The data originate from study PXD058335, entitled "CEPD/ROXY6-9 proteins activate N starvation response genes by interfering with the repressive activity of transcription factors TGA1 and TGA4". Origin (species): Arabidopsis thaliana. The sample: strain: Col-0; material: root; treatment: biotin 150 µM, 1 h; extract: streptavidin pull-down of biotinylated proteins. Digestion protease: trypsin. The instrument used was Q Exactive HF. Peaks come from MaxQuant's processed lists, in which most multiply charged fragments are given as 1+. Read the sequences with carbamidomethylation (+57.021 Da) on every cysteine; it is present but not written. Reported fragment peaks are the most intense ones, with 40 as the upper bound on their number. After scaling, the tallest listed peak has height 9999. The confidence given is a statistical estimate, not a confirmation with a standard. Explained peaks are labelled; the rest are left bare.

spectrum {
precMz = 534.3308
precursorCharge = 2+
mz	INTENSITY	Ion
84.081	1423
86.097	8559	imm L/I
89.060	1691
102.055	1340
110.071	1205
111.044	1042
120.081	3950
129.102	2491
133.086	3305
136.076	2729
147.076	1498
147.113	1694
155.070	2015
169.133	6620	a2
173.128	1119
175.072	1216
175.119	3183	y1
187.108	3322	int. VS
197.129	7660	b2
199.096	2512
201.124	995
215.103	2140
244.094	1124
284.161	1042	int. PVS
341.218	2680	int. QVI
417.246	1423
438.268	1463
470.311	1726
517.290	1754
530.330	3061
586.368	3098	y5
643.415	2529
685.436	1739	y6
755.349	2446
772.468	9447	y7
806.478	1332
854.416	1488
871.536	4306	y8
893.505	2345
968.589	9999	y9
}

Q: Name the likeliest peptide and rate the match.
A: VPVSVAQVIR (high, 99%)